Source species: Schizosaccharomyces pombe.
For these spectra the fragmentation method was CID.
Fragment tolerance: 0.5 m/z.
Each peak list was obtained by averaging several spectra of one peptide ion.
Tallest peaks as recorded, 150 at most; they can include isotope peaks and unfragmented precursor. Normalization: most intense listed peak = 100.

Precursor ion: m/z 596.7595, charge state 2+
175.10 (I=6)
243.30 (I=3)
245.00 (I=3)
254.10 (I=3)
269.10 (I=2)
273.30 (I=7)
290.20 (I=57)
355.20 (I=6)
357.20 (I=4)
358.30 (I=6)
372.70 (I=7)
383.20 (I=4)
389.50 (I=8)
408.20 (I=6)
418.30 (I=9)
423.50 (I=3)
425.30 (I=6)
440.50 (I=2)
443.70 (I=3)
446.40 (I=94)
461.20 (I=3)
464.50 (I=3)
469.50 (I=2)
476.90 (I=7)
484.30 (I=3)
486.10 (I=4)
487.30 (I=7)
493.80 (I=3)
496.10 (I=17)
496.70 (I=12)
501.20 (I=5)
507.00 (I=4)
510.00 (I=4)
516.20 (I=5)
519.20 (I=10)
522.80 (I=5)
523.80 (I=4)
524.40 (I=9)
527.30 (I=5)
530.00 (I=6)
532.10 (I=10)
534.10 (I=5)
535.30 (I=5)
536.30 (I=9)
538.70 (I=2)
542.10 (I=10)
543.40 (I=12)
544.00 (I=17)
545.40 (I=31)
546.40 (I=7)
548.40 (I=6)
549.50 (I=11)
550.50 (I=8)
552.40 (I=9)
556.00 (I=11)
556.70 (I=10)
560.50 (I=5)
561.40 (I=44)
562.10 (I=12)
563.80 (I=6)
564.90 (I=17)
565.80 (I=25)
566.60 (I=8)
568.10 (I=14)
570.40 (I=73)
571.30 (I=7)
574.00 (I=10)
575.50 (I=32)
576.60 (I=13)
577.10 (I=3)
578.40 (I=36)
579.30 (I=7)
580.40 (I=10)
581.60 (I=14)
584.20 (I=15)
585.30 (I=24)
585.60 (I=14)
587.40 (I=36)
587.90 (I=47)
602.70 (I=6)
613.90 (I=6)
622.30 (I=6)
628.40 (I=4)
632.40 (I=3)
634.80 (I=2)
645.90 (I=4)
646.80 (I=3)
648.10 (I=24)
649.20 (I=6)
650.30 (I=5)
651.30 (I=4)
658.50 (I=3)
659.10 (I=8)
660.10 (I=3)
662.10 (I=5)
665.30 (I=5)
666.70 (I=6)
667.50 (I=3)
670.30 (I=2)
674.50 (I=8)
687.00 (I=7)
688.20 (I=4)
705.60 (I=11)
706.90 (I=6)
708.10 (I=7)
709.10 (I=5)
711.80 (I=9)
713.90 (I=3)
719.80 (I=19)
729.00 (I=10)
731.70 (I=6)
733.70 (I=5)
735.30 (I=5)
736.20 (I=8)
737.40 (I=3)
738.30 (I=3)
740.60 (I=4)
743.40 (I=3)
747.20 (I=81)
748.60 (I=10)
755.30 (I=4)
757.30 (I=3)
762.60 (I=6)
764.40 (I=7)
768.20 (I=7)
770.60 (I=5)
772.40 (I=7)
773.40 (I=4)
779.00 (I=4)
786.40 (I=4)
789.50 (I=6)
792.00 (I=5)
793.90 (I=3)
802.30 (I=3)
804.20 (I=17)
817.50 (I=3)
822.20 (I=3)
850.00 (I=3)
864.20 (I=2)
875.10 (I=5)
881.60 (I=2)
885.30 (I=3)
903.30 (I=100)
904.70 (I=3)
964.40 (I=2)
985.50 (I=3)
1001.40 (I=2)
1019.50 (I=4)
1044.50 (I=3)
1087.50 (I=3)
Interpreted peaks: 175.10 [y1]; 290.20 [y2]; 446.40 [y4]; 545.40 [y5]; 519.20 [b4]; 648.10 [b5]; 747.20 [b6]; 804.20 [b7]; 903.30 [b8]; 885.30 [b8-H2O]; 587.90 [precursor-H2O++]; 546.40 [y5 iso1]; 649.20 [b5 iso1]
Match: Q[-17.0265]EYDEVGVDR (confident)
Elemental formula: C50H73N13O21; Bond coverage: 6 of 9; Taxon: Schizosaccharomyces pombe; Order taken from the database: Q1-D4